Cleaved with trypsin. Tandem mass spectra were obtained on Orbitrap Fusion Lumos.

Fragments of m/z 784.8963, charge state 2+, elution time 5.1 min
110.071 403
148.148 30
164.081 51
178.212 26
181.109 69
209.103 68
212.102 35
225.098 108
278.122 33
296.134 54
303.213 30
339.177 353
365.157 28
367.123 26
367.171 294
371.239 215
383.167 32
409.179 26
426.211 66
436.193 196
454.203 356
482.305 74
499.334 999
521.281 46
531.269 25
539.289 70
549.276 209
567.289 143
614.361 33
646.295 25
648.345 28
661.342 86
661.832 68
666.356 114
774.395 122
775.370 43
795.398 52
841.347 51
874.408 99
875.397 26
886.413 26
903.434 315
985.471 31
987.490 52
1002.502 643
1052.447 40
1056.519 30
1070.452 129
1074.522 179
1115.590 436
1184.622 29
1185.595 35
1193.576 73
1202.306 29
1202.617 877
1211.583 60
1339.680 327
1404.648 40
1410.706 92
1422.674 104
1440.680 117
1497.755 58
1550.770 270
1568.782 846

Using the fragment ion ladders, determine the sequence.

With m/z 784.8963 and charge 2+, the precursor has a neutral mass of 1567.778 Da.

With water plus a proton (19.018) as the starting point, the y ladder from the C-terminus reads:
y2 303.213: +284.195 = a gap (could be K + R, in either order)
y4 499.334: +196.121 = a gap (could be P + V, in either order)
y5 614.361: +115.027 = D
y6 774.395: +160.034 = C(+57.02)
y7 903.434: +129.039 = E
y8 1002.502: +99.068 = V
y9 1115.590: +113.088 = L/I
y10 1202.617: +87.027 = S
y11 1339.680: +137.063 = H
y12 1410.706: +71.026 = A
y13 1497.755: +87.049 = S
The gap from the last y ion to the whole peptide (MH+) is 71.03, which corresponds to A

b series (read from the N-terminus; start 1.007, a proton):
b ion 367.171: +366.164 = an open gap
b ion 454.203: +87.032 = S
b ion 567.289: +113.086 = L/I
b ion 666.356: +99.067 = V
b ion 795.398: +129.042 = E
b ion 1070.452: +275.054 = a gap (could be C(+57.02) + D, in either order)
b ion 1422.674: +352.222 = an open gap
From: last b ion; to: whole peptide (MH+ - H2O); difference: 128.10 = K

The complement of y 303.213 lies 156.09 from b 1422.674: R

Putting the steps together: ASAHSLVEC(cam)D(196.121 Da)RK. This is not a full sequence. Each L may be isoleucine.

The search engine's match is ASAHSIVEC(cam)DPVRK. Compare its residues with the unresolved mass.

PV weighs 196.121, for the gap of 196.121.
Whole peptide: calculated 1567.778 Da, measured 1567.778.

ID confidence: very strong, 99%
Annotated peaks: 110.071 [immonium H] | 181.109 [internal-AH-CO] | 209.103 [internal-AH] | 212.102 [b3-H2O] | 225.098 [internal-HS] | 278.122 [internal-SAH-H2O] | 296.134 [internal-SAH] | 303.213 [y2] | 339.177 [a4] | 367.171 [b4] | 383.167 [internal-SAHS] | 426.211 [a5] | 436.193 [b5-H2O] | 454.203 [b5] | 482.305 [y4-NH3] | 499.334 [y4] | 539.289 [a6] | 549.276 [b6-H2O] | 567.289 [b6] | 614.361 [y5] | 648.345 [b7-H2O] | 661.342 [y11-H2O++] | 661.832 [y11-NH3++] | 666.356 [b7] | 774.395 [y6] | 795.398 [b8] | 886.413 [y7-NH3] | 903.434 [y7] | 985.471 [y8-NH3] | 1002.502 [y8] | 1052.447 [b10-H2O] | 1070.452 [b10] | 1115.590 [y9] | 1185.595 [y10-NH3] | 1202.617 [y10] | 1339.680 [y11] | 1410.706 [y12] | 1422.674 [b13] | 1497.755 [y13] | 1568.782 [p]